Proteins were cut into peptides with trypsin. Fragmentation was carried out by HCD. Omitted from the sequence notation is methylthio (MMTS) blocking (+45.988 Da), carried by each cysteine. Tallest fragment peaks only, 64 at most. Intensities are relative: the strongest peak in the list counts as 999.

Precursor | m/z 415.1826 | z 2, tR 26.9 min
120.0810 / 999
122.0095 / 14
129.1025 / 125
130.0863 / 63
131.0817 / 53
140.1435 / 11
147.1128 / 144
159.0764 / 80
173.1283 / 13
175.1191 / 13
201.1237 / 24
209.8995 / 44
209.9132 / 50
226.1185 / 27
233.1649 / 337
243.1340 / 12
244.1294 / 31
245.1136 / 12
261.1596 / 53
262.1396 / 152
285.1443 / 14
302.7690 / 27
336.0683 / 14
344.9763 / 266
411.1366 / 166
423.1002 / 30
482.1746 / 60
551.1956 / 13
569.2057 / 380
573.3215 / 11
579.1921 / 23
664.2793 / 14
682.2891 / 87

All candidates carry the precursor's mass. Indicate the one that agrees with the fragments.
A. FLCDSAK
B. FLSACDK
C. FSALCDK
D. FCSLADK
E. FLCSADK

B = FLSACDK. Count of matched b and y ions: 4 for A, 7 for B, 4 for C, 3 for D and 5 for E.

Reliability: 0.99
Ions assigned: 147.1128: y1; 262.1396: y2; 411.1366: y3; 482.1746: y4; 569.2057: y5; 682.2891: y6; 261.1596: b2; 129.1025: y1-H2O; 130.0863: y1-NH3; 244.1294: y2-H2O; 245.1136: y2-NH3; 551.1956: y5-H2O; 664.2793: y6-H2O; 233.1649: a2; 131.0817: SA-CO internal; 159.0764: SA internal; 173.1283: LS-CO internal; 201.1237: LS internal; 336.0683: ACD internal; 423.1002: SACD internal; 120.0810: immonium F